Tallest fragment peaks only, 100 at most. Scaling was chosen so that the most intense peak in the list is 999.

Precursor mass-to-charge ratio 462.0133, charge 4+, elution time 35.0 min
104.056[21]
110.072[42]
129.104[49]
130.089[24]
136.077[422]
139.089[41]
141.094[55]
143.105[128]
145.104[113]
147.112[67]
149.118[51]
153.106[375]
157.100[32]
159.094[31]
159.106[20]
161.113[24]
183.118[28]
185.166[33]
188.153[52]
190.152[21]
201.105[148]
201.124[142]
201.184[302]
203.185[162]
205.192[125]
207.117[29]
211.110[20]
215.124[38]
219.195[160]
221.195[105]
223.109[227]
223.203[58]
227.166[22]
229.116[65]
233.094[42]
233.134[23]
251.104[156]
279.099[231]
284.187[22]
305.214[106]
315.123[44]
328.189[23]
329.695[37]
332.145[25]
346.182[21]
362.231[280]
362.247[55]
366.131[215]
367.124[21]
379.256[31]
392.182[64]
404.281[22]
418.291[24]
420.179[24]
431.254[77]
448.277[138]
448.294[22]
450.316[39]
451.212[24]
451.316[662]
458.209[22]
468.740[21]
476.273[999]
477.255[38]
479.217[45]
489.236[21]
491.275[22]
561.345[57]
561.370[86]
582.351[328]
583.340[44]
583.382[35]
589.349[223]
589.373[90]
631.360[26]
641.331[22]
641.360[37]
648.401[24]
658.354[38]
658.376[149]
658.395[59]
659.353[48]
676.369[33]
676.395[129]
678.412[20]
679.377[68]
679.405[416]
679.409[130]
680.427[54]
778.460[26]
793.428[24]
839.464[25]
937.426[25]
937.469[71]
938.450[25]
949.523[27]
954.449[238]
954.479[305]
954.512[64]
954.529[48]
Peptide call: (itraq8)-GNLSYDLVPMK(itraq8)
How sure: 99%
Modifications: an iTRAQ 8-plex tag on the N-terminus and an iTRAQ 8-plex tag on K11; Precursor error: -4.7 ppm; Matched intensity: 44%; Backbone bonds with an ion: 9 of 10; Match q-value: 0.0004; Protein match: Heat shock protein 105 kDa (HSPA4L, A0ABI7YCK3); Protein's organism: Felis catus; Residues whose order the peaks leave open: L7-V8
Matched peaks:
imm Y	136.077
int LS	201.124
int DL	229.116
b1	362.231
int YDL	392.182
a2	448.277
y1	451.316
b2	476.273
a3	561.370
y2	582.351
b3	589.349
b4-18	658.376
b4-17	659.353
y9-18^2+	676.369
b4	676.395
y3	679.409
b5	839.464
b6-17	937.469
b6	954.479

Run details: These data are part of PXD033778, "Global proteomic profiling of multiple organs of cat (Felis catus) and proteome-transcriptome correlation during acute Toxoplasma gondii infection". Origin (species): Felis catus. The digest was prepared with trypsin. These spectra were measured on TripleTOF 5600.